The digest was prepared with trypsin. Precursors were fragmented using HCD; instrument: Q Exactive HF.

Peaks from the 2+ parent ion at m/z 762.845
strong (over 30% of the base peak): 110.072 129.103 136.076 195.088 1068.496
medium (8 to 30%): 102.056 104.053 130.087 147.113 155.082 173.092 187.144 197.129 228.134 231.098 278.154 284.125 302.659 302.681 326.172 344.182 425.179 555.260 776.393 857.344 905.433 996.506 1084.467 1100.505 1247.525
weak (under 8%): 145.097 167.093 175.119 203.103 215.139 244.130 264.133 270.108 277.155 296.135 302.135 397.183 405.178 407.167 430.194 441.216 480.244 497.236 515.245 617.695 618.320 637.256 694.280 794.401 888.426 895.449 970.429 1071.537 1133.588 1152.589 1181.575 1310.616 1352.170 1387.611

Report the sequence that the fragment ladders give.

Precursor neutral mass is 1523.675 Da (m/z 762.845, charge state 2+).

y ladder, read from the C-terminal end, beginning with water plus a proton (19.018):
y1 147.113: +128.095 = K
y2 278.154: +131.041 = M
y3 441.216: +163.062 = Y
y4 555.260: +114.044 = N
y? 888.426: +333.166 = possibly F + W (order not shown)
y? 1100.505: +212.079 = possibly D + P (order not shown)
y? 1387.611: +287.106 = an unresolved gap
Whole peptide (MH+) minus the last y ion: 137.07 = H

With a proton (1.007) as the starting point, the b ladder from the N-terminus reads:
b2 195.088: +194.081 = possibly G + H (order not shown)
b3 296.135: +101.047 = T
b4 425.179: +129.044 = E
b6 637.256: +212.077 = possibly D + P (order not shown)
b7 694.280: +57.024 = G
b8 857.344: +163.064 = Y
b9 970.429: +113.085 = L/I
b10 1084.467: +114.038 = N
b11 1247.525: +163.058 = Y
The last b ion falls 259.15 short of MH+ minus water, which corresponds to possibly K + M (order not shown)

Across the two ladders, b 195.088 to the complement of y 1387.611: 57.01 = G

These steps get as far as HGTE{212.077}GYLNYMK, leaving the gaps open. Any L could be I.

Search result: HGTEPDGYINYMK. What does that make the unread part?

PD weighs 212.080, for the gap of 212.077.
The whole peptide comes to 1523.671 Da, against 1523.675 measured.

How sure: 99%
Matched peaks: imm E 102.056, imm M 104.053, imm H 110.072, y1-H2O 129.103, y1-NH3 130.087, imm Y 136.076, y1 147.113, a2 167.093, b2 195.088, int TE-CO 203.103, int IN 228.134, int TE 231.098, int PDG 270.108, int YI 277.155, y2 278.154, b3 296.135, a4 397.183, b4-H2O 407.167, b4 425.179, y3 441.216, y4 555.260, b6 637.256, b7 694.280, b8 857.344, y7 888.426, b9 970.429, b10 1084.467, y9 1100.505, b11 1247.525, y12 1387.611